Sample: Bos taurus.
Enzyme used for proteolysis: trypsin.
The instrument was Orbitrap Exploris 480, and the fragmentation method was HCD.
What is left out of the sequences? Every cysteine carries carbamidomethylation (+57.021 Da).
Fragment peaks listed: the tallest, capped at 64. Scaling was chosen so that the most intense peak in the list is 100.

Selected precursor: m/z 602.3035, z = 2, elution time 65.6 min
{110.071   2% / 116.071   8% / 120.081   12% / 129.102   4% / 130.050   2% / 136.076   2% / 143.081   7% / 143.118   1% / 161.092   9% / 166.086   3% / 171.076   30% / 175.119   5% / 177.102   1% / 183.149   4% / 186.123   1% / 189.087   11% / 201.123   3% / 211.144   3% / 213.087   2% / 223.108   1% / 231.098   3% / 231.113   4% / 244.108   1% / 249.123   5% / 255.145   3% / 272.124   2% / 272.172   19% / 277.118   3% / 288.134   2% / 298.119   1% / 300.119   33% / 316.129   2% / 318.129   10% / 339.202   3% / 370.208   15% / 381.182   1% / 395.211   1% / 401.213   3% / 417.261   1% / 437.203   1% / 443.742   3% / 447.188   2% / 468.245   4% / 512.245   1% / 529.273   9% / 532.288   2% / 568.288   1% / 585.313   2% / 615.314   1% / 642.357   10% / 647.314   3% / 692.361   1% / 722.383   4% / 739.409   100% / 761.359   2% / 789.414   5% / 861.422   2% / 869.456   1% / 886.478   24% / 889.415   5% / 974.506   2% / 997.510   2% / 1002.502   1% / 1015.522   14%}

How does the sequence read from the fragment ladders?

The precursor at m/z 602.3035 with charge 2+ has a neutral mass of 1202.592 Da.

Here is the y series, read from the C-terminus and starting from water plus a proton (19.018):
y1 175.119: +156.101 = R
y2 272.172: +97.053 = P
y3 401.213: +129.041 = E
y4 529.273: +128.060 = Q
y5 642.357: +113.084 = L/I
y6 739.409: +97.052 = P
y7 886.478: +147.069 = F
y8 1015.522: +129.044 = E
The whole peptide (MH+) lies 188.08 above the last y ion, matching a gap that may be G + M, or S + T (this step gives no order)

b series, read from the N-terminus, starting from a proton (1.007):
b2 189.087: +188.080 = a gap that may be G + M, or S + T (this step gives no order)
b3 318.129: +129.042 = E

That gives [gap 188.080]EFPLQEPR; these steps do not settle the rest. Mass does not tell L from I, so L stands for either.

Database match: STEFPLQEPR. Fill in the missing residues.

- ST: calculated 188.080, observed 188.080
Peptide mass: 1202.593 Da (calculated).

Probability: 0.99
Peak labels:
175.119: y(1)
272.172: y(2)
401.213: y(3)
529.273: y(4)
642.357: y(5)
739.409: y(6)
370.208: y(6)²⁺
886.478: y(7)
443.742: y(7)²⁺
1015.522: y(8)
189.087: b(2)
318.129: b(3)
255.145: y(2)-NH3
512.245: y(4)-NH3
722.383: y(6)-NH3
869.456: y(7)-NH3
997.510: y(8)-H2O
171.076: b(2)-H2O
300.119: b(3)-H2O
447.188: b(4)-H2O
161.092: a(2)
183.149: int. PL-CO
211.144: int. PL
213.087: int. TE-H2O
231.098: int. TE
249.123: int. EF-CO
277.118: int. EF
339.202: int. PLQ
468.245: int. PLQE
120.081: imm. F